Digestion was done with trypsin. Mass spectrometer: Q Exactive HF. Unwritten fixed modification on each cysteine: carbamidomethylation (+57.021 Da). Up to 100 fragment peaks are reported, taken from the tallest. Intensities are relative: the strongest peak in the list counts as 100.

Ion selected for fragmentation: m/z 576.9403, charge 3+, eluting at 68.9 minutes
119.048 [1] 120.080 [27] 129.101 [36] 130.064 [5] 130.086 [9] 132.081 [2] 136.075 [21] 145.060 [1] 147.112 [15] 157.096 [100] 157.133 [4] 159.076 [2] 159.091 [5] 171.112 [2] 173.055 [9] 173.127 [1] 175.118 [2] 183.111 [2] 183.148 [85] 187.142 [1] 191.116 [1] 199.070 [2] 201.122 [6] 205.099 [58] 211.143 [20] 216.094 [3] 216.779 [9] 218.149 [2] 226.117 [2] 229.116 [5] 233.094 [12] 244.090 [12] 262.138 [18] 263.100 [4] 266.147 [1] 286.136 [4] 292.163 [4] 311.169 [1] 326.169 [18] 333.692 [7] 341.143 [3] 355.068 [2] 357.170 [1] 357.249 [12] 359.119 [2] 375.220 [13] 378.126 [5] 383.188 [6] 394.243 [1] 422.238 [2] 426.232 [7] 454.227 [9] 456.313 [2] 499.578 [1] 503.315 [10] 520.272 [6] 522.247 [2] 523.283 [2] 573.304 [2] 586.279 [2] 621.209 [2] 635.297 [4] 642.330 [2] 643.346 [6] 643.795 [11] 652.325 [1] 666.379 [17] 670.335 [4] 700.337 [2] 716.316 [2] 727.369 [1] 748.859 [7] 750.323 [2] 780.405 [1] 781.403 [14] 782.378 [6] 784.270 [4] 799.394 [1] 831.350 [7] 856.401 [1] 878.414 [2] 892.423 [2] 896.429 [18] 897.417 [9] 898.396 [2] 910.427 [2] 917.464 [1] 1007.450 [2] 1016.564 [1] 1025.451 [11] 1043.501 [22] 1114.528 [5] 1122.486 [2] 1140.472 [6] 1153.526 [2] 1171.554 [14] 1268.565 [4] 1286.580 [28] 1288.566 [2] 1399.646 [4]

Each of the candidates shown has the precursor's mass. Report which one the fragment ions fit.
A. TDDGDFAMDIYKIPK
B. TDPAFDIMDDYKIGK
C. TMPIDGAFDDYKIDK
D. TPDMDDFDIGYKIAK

Pick C, TMPIDGAFDDYKIDK. Matched b and y ions stand at 2 for A, 1 for B, 18 for C and 2 for D.

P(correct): 99%
Peak annotations: 183.148 = PI-CO internal, 205.099 = a2, 129.101 = y1-H2O, 1286.580 = y11, 120.080 = F immonium, 1043.501 = y8, 136.075 = Y immonium, 211.143 = PI internal, 262.138 = y2, 326.169 = PID internal, 896.429 = y7, 666.379 = y5, 147.112 = y1, 1171.554 = y10, 781.403 = y6, 375.220 = y3, 244.090 = DGA internal, 233.094 = b2, 643.795 = y11 2+, 503.315 = y4, 454.227 = PIDGA internal, 173.055 = DG internal, 130.086 = y1-NH3, 748.859 = y13 2+, 333.692 = y5 2+, 201.122 = ID-CO internal, 520.272 = DYKI internal, 383.188 = PIDG internal, 229.116 = ID internal, 378.126 = FDD internal, 1114.528 = y9, 292.163 = YK internal, 263.100 = FD internal, 1268.565 = y11-H2O, 286.136 = IDG internal, 586.279 = y10 2+, 700.337 = y12 2+, 522.247 = y8 2+, 878.414 = y7-H2O, 145.060 = DG-CO internal, 499.578 = y13 3+